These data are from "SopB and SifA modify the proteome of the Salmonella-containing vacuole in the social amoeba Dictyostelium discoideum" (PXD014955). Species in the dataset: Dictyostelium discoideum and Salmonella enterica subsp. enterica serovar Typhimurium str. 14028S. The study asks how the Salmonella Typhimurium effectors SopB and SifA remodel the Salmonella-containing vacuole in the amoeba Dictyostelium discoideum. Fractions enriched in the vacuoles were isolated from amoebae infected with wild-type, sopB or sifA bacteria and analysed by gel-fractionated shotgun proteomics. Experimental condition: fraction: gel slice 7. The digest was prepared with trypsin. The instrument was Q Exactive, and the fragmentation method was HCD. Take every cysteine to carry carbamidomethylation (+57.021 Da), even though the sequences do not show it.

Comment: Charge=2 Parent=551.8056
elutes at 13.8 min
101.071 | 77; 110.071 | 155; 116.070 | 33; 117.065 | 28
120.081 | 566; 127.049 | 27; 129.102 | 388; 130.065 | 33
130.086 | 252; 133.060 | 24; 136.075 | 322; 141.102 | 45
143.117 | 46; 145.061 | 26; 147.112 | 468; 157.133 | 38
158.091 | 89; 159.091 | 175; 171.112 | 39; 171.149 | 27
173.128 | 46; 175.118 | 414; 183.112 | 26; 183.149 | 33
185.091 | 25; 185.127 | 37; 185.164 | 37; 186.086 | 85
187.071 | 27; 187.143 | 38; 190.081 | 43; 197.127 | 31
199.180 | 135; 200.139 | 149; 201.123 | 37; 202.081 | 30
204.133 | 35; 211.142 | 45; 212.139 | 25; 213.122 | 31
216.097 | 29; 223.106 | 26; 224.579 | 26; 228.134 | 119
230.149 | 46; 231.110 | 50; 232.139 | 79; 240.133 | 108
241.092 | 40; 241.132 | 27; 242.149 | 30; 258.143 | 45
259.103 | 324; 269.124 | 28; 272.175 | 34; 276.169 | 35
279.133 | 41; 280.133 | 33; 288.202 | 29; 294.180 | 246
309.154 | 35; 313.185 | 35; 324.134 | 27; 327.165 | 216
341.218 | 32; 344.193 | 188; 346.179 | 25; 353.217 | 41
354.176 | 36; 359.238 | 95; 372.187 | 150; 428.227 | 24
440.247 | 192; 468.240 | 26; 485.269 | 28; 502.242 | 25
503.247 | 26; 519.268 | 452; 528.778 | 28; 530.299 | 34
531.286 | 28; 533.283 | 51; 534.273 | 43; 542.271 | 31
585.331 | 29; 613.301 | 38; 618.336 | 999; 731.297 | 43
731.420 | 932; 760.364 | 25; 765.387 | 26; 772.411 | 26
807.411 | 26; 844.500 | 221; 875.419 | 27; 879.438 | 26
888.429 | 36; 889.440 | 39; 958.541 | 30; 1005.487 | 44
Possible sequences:
1. GSNLLVCALR (very strong, 99%)
Mods: only the fixed ones
Molecular formula: C46H83N15O14S
Calculated mass: 1101.5965 Da
Error: +0.2 ppm
Share of listed intensity explained: 46%
Bonds covered: 8 of 9
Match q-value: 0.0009
Protein: 3beta-hydroxysteroid dehydrogenase (DDB_G0281487, Q54TU9)
Protein positions: 153-162
Residues whose order the peaks leave open: G1-S2
Ion assignments:
y1	175.118
y2	288.202
y3	359.238
y4	519.268
y5	618.336
y6	731.420
y7	844.500
y8	958.541
b2	145.061
b3	259.103
b4	372.187
b5	485.269
y1-NH3	158.091
y4-NH3	502.242
b2-H2O	127.049
b3-H2O	241.092
b4-H2O	354.176
b5-NH3	468.240
a2	117.065
a3	231.110
a4	344.193
AL-CO internal	157.133
AL internal	185.127
NL-CO internal	200.139
SN internal	202.081
NL internal	228.134
NLL internal	341.218